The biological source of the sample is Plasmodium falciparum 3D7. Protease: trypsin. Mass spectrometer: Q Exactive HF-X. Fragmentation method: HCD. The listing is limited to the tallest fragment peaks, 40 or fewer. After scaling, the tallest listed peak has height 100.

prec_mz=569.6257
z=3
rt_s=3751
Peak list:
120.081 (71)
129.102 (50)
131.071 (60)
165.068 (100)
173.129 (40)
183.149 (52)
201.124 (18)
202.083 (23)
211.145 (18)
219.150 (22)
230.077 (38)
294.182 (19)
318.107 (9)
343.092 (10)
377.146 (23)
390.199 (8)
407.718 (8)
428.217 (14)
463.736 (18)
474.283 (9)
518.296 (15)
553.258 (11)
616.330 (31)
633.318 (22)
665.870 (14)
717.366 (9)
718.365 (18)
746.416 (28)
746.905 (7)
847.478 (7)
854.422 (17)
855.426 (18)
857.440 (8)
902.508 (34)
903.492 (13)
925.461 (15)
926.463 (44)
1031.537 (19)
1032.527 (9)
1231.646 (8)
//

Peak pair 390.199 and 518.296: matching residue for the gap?
The distance between the peaks is 128.097, which fits the residue mass of lysine (K), 128.095.

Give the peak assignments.
imm. F = 120.081, y1-H2O+ = 129.102, a2+ = 202.083, b2+ = 230.077, b3+ = 377.146, y3+ = 390.199, y4+ = 518.296, y11++ = 616.330, y5+ = 633.318, y12++ = 665.870, y6+ = 746.416, y8+ = 902.508, y9+ = 1031.537, y11+ = 1231.646

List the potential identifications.
NDFVSLEGVLDKNEK
Probability correct: 99%
Alternatives: none

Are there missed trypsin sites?
1 altogether: after K12.